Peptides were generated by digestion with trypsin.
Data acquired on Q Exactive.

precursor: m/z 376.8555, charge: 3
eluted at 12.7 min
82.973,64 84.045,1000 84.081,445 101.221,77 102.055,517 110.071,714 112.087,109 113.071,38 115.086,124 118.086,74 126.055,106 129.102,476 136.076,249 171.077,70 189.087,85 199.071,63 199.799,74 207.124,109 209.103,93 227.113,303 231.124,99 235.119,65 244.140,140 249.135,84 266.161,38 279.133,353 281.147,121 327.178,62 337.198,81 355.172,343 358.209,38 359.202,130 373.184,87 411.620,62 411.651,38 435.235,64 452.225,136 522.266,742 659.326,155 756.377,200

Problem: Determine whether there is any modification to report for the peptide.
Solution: No.

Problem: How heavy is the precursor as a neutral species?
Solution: 1127.545 Da. Working: subtract the proton mass 1.00728 from the m/z, then multiply by 3.

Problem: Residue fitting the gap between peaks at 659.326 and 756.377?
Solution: That is a gap of 97.051, so it matches proline (P) (residue mass 97.053).

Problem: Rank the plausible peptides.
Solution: ESRPHSRPY
Assignment confidence: firm, 99%

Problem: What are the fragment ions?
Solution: 84.045 -> immonium E-H2O, 102.055 -> a1, 110.071 -> immonium H, 112.087 -> immonium R-NH3, 136.076 -> immonium Y, 189.087 -> a2, 199.071 -> b2-H2O, 207.124 -> int PH-CO, 235.119 -> int PH, 244.140 -> int SR, 279.133 -> y2, 355.172 -> b3-H2O, 373.184 -> b3, 435.235 -> y3, 452.225 -> b4-H2O, 522.266 -> y4, 659.326 -> y5, 756.377 -> y6